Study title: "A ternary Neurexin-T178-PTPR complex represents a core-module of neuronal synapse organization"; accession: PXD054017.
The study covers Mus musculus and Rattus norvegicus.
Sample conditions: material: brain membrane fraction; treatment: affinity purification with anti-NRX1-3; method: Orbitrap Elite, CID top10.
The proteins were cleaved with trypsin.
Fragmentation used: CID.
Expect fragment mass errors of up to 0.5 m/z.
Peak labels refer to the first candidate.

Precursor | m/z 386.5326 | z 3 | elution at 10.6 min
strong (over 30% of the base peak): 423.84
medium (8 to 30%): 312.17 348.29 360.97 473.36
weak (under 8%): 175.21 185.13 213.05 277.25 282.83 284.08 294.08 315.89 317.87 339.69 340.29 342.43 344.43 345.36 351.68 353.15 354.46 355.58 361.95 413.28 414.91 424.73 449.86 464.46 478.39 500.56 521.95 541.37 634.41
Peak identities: 541.37: y4, 339.69: y5(2+) +H, 473.36: y8(2+) +VPA, 315.89: y8(3+), 348.29: y9(3+) +P, 213.05: b2 +DP, 185.13: a2, 312.17: y2 or b3, 423.84: y7(2+) or b8(2+)
Putative peptide: DPVPAHQTHR
Probability: 99%
Other contenders: none close
Modifications: none
Formula: C49H76N18O15
Error: +1.9 ppm
Explained intensity: 75%
Order not shown by the fragments: V3-A5, Q7-R10